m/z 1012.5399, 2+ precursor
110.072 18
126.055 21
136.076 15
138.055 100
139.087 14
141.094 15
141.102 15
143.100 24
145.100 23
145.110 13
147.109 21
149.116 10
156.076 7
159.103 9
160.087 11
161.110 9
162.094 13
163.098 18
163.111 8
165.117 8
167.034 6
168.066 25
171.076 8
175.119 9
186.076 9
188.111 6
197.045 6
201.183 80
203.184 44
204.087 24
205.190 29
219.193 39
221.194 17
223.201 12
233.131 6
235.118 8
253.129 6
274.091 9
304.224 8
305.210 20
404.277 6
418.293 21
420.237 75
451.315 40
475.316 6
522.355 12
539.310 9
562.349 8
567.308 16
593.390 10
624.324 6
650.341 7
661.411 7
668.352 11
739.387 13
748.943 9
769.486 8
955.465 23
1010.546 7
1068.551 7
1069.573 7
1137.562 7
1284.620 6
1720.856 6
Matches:
1. (itraq8)-DFTATDLSEFAAK(itraq8)	very strong
Theoretical neutral mass: 2023.0723 Da; Precursor mass error: -3.5 ppm; Matched intensity: 24%; Cleavages seen: 10 of 12; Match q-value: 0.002; Protein match: 3-ketoacyl-CoA thiolase, mitochondrial (ACAA2, P42765); Organism: Homo sapiens; Precursor neutral mass: 2023.065 Da; Residues whose order the peaks leave open: T5-D6, S8-E9
What each peak is: 305.210 [intact tag] | 420.237 [b1] | 451.315 [y1] | 522.355 [y2] | 539.310 [a2] | 567.308 [b2] | 593.390 [y3] | 650.341 [b3-H2O] | 668.352 [b3] | 739.387 [b4] | 955.465 [b6] | 1068.551 [b7] | 1137.562 [b8-H2O] | 1284.620 [b9]

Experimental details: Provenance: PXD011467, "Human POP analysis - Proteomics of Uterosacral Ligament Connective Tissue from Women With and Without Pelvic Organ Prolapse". Species sampled: Homo sapiens. Sample conditions: material: uterosacral ligament connective tissue. Peptides were produced with trypsin as the protease. Data acquired on Q Exactive.